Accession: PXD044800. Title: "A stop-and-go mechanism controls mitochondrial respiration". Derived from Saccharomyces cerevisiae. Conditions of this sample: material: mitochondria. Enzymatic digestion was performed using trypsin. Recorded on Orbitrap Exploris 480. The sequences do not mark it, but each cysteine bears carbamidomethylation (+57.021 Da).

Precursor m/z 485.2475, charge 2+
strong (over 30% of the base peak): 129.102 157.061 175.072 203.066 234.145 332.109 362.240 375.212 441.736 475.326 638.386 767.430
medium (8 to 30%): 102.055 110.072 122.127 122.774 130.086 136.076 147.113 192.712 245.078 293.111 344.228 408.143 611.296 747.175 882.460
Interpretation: SDEYLKSK - near certain
Modified residues: none | Calculated mass: 968.4815 Da | Share of listed intensity explained: 84% | Backbone bonds with an ion: 7 of 7 | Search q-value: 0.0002 | Neutral mass: 968.480 Da | Order taken from the database: none
Labelled peaks:
y1 +K 147.11
y2 +S 234.15
y3 +K 362.24
y4 +L 475.33
y5 +Y 638.39
y6 +E 767.43
y7 +D 882.46
y7++ 441.74
b2 +SD 203.07
b3 +E 332.11
y1-H2O 129.10
y1-NH3 130.09
y3-H2O 344.23
y6-H2O++ 375.21
a2 175.07
int(DE) 245.08
int(EY) 293.11
int(DEY) 408.14
imm E 102.06
imm Y 136.08